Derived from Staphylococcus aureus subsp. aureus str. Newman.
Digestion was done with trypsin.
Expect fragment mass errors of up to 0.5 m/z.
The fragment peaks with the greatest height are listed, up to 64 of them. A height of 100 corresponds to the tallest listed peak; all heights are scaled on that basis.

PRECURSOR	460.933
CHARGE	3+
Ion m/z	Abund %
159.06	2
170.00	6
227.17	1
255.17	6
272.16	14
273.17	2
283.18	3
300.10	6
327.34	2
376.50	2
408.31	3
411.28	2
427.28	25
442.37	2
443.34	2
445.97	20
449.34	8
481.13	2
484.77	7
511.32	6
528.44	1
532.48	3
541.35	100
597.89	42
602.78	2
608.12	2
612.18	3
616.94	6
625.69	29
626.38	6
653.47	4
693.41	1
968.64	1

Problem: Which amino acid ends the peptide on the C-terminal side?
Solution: It is lysine (K).

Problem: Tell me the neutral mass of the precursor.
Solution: 1379.777 Da; that is (m/z − 1.00728) times 3.

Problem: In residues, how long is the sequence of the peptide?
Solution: 11 residues in total.

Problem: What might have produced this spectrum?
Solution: WIIDTVNK(+8.01)FTK(+8.01)
Confidence: 99%
Alternatives: none found

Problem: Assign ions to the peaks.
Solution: 272.16 = a2+, 300.10 = b2+, 427.28 = y7++, 484.77 = y8++, 532.48 = y9-H2O++, 541.35 = y9++, 597.89 = y10++, 653.47 = y5+

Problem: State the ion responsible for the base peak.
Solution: The m/z 541.35 peak is y9++, meaning the last 9 residues (IDTVNKFTK), charge 2+.

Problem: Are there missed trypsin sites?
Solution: None present.

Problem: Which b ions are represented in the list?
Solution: b2.

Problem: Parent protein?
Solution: Delta-hemolysin (hld, P0C1V1), residues 15 to 25; number of other genes with the same peptide: 1.